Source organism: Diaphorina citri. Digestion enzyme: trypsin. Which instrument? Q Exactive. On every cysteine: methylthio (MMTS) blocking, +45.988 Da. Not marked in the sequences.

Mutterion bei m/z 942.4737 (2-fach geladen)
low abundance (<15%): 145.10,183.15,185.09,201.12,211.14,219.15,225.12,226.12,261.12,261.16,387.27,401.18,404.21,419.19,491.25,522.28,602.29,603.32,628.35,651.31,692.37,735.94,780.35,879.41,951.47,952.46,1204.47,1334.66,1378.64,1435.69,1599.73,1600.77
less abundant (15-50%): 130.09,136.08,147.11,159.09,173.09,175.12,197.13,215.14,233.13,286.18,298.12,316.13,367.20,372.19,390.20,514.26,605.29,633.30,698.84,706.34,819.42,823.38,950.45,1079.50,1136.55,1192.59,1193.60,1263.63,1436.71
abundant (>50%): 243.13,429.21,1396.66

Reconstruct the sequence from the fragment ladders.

The uncharged mass of the precursor at m/z 942.4737 (2+) is 1882.933 Da.

y series read C-terminus first; origin at water plus a proton (19.018):
y1 147.11: +128.09 = K
y? 404.21: +257.10 = a gap that could be A + W, or E + Q
y? 491.25: +87.04 = S
y? 605.29: +114.04 = possibly N, or G + G
y? 706.34: +101.05 = T
y? 819.42: +113.08 = L/I
y? 950.45: +131.03 = M
y? 1079.50: +129.05 = E
y? 1192.59: +113.09 = L/I
y? 1263.63: +71.04 = A
y? 1334.66: +71.03 = A
Mass difference, last y ion to MH+: 549.28 = an unresolved gap

b-ion series, N-terminus onward, starting at 1.007 (a proton):
b2 173.09: +172.08 = a gap that could be A + T
b3 286.18: +113.09 = L/I
b? 692.37: +406.19 = an unresolved gap

The complement of y 1334.66 lies 264.11 from b 286.18: a gap that could be T + Y

Result: (172.08 Da)L(264.11 Da)AALEMLT(114.04 Da)S(257.10 Da)K, incomplete where a mass is shown. L is written for L/I.

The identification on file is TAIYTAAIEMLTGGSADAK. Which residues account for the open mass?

172.08: TA, 172.085 by calculation
264.11: YT, 264.111 by calculation
114.04: GG, 114.043 by calculation
257.10: ADA, 257.101 by calculation
Its calculated mass is 1882.935 Da, and the precursor gives 1882.933.

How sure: 99%
Explained peaks: 130.09 [y1-NH3+] | 136.08 [imm. Y] | 145.10 [a2+] | 147.11 [y1+] | 173.09 [b2+] | 201.12 [y2-NH3+] | 286.18 [b3+] | 404.21 [y4+] | 491.25 [y5+] | 603.32 [b6-H2O+] | 605.29 [y7+] | 692.37 [b7+] | 706.34 [y8+] | 819.42 [y9+] | 950.45 [y10+] | 1079.50 [y11+] | 1192.59 [y12+] | 1193.60 [y12+ M+1] | 1263.63 [y13+] | 1334.66 [y14+] | 1435.69 [y15+]